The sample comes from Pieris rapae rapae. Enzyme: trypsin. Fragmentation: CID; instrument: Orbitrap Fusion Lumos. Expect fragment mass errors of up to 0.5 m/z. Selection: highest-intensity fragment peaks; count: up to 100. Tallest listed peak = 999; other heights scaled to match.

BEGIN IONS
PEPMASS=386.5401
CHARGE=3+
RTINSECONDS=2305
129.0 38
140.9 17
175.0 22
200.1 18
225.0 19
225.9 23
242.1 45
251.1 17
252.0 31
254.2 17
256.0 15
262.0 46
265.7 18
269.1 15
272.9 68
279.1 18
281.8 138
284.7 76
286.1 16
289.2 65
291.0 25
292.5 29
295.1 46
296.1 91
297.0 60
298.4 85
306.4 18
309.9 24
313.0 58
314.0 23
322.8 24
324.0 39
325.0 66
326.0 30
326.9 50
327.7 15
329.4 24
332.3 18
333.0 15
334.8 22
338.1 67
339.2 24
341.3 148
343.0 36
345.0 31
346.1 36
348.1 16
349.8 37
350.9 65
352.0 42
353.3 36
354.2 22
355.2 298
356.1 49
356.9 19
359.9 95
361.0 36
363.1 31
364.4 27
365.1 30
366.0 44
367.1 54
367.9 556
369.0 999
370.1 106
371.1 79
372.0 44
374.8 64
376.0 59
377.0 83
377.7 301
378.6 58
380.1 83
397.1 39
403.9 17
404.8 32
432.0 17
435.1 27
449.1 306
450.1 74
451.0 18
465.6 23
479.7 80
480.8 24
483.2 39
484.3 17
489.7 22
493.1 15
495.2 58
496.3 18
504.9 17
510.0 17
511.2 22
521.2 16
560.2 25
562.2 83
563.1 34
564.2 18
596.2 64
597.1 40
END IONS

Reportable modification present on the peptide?
Modified: yes (carbamidomethylation on C8).

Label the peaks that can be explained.
y1 175.0
y4(2+) 281.8
b6(2+) 298.4
b7(2+) 355.2
y3 449.1
y3 13C 450.1
y4 562.2
y4 13C 563.1
b6 596.2

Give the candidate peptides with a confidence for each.
AKGPEILC(cam)NR
Estimated confidence: 99%